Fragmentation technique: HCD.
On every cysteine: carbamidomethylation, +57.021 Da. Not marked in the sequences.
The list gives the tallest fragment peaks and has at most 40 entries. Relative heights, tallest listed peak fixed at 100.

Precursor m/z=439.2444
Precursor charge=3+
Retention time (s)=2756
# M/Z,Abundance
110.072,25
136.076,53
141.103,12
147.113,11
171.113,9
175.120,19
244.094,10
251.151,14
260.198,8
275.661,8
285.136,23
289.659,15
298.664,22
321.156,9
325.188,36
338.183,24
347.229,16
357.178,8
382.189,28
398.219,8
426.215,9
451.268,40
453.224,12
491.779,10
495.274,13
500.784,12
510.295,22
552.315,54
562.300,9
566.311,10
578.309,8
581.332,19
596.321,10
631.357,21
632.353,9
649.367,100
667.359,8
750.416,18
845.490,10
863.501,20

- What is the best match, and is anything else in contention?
  APFHLTPTLYR [99%]

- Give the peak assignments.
  110.072 = immonium H; 136.076 = immonium Y; 141.103 = a2; 175.120 = y1; 251.151 = int(HL); 285.136 = int(FH); 321.156 = y2-17; 325.188 = y5^2+; 338.183 = y2; 382.189 = int(PFH); 398.219 = int(FHL); 451.268 = y3; 453.224 = b4; 491.779 = y8-18^2+; 495.274 = int(PFHL); 500.784 = y8^2+; 552.315 = y4; 562.300 = b10-18^2+; 566.311 = b5; 596.321 = int(PFHLT); 631.357 = y5-18; 649.367 = y5; 667.359 = b6; 750.416 = y6; 845.490 = y7-18; 863.501 = y7

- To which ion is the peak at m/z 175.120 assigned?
  The signal at m/z 175.120 corresponds to y1, namely the last residue (R), charge 1+.

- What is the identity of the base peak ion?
  m/z 649.367 is due to y5, that is, the last 5 residues (PTLYR), charge 1+.

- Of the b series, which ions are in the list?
  b4, b5 and b6.

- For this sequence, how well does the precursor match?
  The calculated m/z comes out at 439.2434, for an error of +2.2 ppm.